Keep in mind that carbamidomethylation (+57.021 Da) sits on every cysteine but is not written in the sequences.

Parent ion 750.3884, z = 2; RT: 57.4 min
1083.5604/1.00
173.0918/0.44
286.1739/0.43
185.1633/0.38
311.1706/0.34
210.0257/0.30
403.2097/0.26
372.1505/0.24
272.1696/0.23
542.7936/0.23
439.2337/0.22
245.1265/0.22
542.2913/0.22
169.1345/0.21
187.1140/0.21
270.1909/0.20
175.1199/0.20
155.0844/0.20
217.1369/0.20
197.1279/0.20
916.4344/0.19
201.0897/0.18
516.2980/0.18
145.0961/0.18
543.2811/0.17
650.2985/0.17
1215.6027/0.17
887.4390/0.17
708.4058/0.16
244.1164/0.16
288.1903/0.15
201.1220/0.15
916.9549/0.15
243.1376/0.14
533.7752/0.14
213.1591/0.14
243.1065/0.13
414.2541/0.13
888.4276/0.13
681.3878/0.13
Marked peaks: 175.1199 [y1 +R]; 272.1696 [y2 +P]; 403.2097 [y3 +M]; 516.2980 [y4 +L]; 887.4390 [y7 +NQE]; 1083.5604 [y9 +PV]; 542.2913 [y9²⁺]; 173.0918 [b2 +TA]; 286.1739 [b3 +I]; 533.7752 [y9-NH3²⁺]; 155.0844 [b2-H2O]; 145.0961 [a2]; 169.1345 [int PV-CO]; 197.1279 [int PV]; 243.1065 [int NQ]; 311.1706 [int PVN]; 372.1505 [int NQE]; 542.7936 [y9²⁺ isotope]
Leading candidate: TAIMPVNQELMPR
Match probability: 99%
Next best: none found
Theoretical neutral mass: 1498.7636 Da
Cleavages seen: 8 of 12
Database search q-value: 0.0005
Protein: RRM domain-containing protein (CHLRE_10g439700v5, A8IIL8)
Location: 270-282
Protein's organism: Chlamydomonas reinhardtii
Order taken from the database: T1-A2, P5-V6, N7-E9

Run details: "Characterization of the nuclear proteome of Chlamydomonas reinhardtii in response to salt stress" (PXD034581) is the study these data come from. Taxon: Chlamydomonas reinhardtii. Sample conditions: strain: CC-503 cw92 mt+; material: cells; extract: nuclear proteins; medium: TAP medium; time: 24 h. The proteins had been digested by trypsin. Data were collected on maXis.